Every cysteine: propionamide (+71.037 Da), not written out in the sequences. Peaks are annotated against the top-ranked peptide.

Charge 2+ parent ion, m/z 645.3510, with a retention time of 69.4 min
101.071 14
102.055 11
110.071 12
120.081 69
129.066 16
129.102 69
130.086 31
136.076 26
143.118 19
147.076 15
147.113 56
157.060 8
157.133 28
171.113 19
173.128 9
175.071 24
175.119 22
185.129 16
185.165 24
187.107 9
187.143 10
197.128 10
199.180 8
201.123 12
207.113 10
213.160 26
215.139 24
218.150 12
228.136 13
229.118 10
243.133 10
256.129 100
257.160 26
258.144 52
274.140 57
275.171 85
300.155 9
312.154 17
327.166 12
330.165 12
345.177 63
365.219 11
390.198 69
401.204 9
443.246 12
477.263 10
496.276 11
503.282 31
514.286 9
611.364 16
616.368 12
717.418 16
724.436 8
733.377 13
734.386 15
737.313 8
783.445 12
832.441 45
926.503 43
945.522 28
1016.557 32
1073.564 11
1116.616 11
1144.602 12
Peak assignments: 256.129 [b3-H2O], 275.171 [y2], 390.198 [y3], 129.102 [y1-H2O], 345.177 [b4], 274.140 [b3], 147.113 [y1], 258.144 [y2-NH3], 832.441 [y7], 1016.557 [y9], 130.086 [y1-NH3], 503.282 [y4], 945.522 [y8], 157.133 [int(AI-CO)], 257.160 [y2-H2O], 175.071 [b2], 215.139 [int(TI)], 171.113 [int(VA)], 143.118 [int(VA-CO)], 312.154 [int(IDT-H2O)], 185.129 [int(AI)], 717.418 [y6], 147.076 [a2], 101.071 [Imm-Q], 201.123 [int(ID-CO)], 330.165 [int(IDT)], 616.368 [y5], 443.246 [int(IDTI)], 327.166 [b4-H2O], 229.118 [int(ID)], 187.143 [int(TI-CO)], 197.128 [int(TI-H2O)], 187.107 [int(SV)], 300.155 [int(AID)], 401.204 [int(AIDT)], 157.060 [b2-H2O]
Proposed peptide: SSVAIDTIIN(deam)QK (confidence 0.99)
Modifications: deamidation on N10 | Calculated monoisotopic mass: 1288.6874 Da | Explained intensity: 70% | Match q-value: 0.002 | Precursor neutral mass: 1288.687 Da | Order not fixed by the main ion series: none

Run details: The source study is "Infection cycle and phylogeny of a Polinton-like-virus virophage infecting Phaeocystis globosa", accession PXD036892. The study isolates and characterises a virophage (PgVV-14T) that co-infects the alga Phaeocystis globosa together with the giant virus PgV-14T. Proteomics was done on purified viral particles, a virophage-only lysate, and infected versus control cells at early, middle and late infection (4, 6 and 8 h). Recorded for this sample: method: Q Exactive HF. The digest was prepared with trypsin. Ion dissociation was performed by HCD.